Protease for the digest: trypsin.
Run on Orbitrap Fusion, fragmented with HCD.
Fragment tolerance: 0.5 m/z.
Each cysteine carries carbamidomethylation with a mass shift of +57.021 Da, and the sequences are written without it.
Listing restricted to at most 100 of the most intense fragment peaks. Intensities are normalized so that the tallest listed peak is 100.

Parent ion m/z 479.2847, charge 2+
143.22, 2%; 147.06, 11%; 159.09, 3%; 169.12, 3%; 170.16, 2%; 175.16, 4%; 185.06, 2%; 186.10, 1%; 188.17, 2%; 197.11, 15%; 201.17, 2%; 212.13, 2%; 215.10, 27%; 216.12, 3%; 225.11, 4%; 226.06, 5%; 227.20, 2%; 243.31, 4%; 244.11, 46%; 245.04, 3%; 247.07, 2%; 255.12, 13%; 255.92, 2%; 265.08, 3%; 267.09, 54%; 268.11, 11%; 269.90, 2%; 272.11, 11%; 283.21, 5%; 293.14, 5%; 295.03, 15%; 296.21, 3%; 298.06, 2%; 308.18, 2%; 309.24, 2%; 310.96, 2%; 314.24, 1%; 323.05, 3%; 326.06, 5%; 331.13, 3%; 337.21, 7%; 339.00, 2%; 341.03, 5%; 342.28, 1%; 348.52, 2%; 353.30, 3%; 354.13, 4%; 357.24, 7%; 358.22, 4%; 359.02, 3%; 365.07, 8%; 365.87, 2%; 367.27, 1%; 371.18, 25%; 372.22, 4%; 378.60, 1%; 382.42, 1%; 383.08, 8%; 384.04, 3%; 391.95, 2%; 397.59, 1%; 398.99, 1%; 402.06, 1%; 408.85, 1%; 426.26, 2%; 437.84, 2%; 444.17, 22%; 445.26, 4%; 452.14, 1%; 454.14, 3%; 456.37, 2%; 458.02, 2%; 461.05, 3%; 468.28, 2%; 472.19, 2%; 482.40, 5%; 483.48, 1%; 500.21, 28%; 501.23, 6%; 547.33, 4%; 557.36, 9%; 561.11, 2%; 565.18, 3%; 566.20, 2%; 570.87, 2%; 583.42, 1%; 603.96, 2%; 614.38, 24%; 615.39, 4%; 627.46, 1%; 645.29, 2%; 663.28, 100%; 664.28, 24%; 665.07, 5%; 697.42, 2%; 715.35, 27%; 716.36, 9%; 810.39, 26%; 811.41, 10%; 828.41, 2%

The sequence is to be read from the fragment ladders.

The precursor appears at m/z 479.2847 with charge 2+; its neutral mass is 956.555 Da.

Reading the y ions from the C-terminus, with water plus a proton (19.018) as the start:
y1 147.06: +128.04 = K/Q
y2 244.11: +97.05 = P
y3 357.24: +113.13 = L/I
y4 444.17: +86.93 = S
y5 557.36: +113.19 = L/I
y6 614.38: +57.02 = G
y7 715.35: +100.97 = T
From the final y ion to the full peptide (MH+): 242.21 = maybe E + L/I, or K/Q + N; order not shown

That gives (242.21 Da)TGLSLP(K/Q); these steps do not settle the rest. Any L could be I.

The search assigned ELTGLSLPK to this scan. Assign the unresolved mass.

Gap 242.21 -> EL (242.127)
Whole peptide: calculated 956.554 Da, measured 956.555.

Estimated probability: 99%
Annotated peaks:
147.06: y1
215.10: a2
225.11: b2-H2O
244.11: y2
326.06: b3-H2O
357.24: y3
383.08: b4-H2O
444.17: y4
445.26: y4 isotope
557.36: y5
614.38: y6
615.39: y6 isotope
715.35: y7
716.36: y7 isotope
810.39: y8-H2O